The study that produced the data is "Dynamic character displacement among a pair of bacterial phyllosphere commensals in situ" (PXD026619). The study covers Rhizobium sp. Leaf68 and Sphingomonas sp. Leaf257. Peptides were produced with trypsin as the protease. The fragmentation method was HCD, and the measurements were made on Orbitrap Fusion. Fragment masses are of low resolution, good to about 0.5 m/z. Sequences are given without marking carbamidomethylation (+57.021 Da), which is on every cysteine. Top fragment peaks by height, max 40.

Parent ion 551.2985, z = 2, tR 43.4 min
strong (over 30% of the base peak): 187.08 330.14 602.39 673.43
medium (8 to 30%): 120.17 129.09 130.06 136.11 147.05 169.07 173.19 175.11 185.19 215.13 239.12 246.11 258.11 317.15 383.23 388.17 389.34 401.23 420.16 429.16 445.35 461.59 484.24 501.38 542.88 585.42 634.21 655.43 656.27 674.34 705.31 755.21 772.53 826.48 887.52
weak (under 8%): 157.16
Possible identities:
1) VDDVATLAAAR (confidence 99%)
Mods: none
Molecular formula: C46H80N14O17
Error: -0.1 ppm
Bond coverage: 9 of 10
Measured neutral mass: 1100.582 Da
Peak identities: {"157.16": "y1-H2O", "175.11": "y1", "187.08": "a2", "215.13": "b2", "246.11": "y2", "317.15": "y3", "330.14": "b3", "388.17": "y4", "389.34": "y4 isotope", "401.23": "a4", "429.16": "b4", "501.38": "y5", "602.39": "y6", "655.43": "y7-H2O", "673.43": "y7", "674.34": "y7 isotope", "772.53": "y8", "887.52": "y9"}